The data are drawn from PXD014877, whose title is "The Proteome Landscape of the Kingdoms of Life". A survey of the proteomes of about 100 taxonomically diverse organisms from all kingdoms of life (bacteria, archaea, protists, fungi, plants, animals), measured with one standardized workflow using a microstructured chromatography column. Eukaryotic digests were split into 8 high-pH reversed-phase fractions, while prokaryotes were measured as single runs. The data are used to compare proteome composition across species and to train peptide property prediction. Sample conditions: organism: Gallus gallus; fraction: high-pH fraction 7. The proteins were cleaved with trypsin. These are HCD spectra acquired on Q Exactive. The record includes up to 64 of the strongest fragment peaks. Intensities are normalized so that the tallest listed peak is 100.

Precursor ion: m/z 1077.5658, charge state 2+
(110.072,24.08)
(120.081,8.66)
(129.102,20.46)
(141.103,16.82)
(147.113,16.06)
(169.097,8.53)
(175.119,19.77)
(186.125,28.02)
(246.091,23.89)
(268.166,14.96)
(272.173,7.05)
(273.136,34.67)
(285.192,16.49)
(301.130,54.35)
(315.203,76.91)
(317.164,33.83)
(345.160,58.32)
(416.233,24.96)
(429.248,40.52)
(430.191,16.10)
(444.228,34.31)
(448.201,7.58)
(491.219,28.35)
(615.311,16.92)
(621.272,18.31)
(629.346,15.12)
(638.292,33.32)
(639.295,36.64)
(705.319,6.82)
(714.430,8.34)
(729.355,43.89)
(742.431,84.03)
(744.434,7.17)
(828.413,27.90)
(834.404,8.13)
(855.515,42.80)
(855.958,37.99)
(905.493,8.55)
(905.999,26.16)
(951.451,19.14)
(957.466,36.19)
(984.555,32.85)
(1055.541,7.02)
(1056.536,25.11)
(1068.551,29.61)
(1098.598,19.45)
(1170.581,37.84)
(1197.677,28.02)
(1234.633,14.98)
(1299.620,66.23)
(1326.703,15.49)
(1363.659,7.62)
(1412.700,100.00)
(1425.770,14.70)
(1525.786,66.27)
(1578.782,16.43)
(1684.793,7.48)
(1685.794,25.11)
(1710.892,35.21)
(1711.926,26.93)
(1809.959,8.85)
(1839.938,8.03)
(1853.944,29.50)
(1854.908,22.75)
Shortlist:
1) GMGVVK[Carbamidomethyl]ILENVEVNGENPAK, probability 0.90
Monoisotopic mass: 2153.1151 Da | Backbone bonds with an ion: 15 of 19 | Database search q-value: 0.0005 | Taxon: Gallus gallus | Neutral mass: 2153.117 Da | Residues whose order the peaks leave open: G1-G3, G15-E16, P18-A19
Labelled peaks: 147.113 = y1 | 315.203 = y3 | 429.248 = y4 | 615.311 = y6 | 729.355 = y7 | 828.413 = y8 | 957.466 = y9 | 1056.536 = y10 | 1170.581 = y11 | 1299.620 = y12 | 1412.700 = y13 | 1525.786 = y14 | 1710.892 = y15 | 855.958 = y15++ | 1809.959 = y16 | 905.493 = y16++ | 246.091 = b3 | 345.160 = b4 | 444.228 = b5 | 629.346 = b6 | 742.431 = b7 | 855.515 = b8 | 984.555 = b9 | 1098.598 = b10 | 1197.677 = b11 | 1326.703 = b12 | 1425.770 = b13 | 1839.938 = b17 | 129.102 = y1-H2O | 317.164 = a4 | 416.233 = a5 | 714.430 = a7 | 1068.551 = prec-H2O++ | 141.103 = internal PA-CO | 169.097 = internal PA | 285.192 = internal VK[Carbamidomethyl]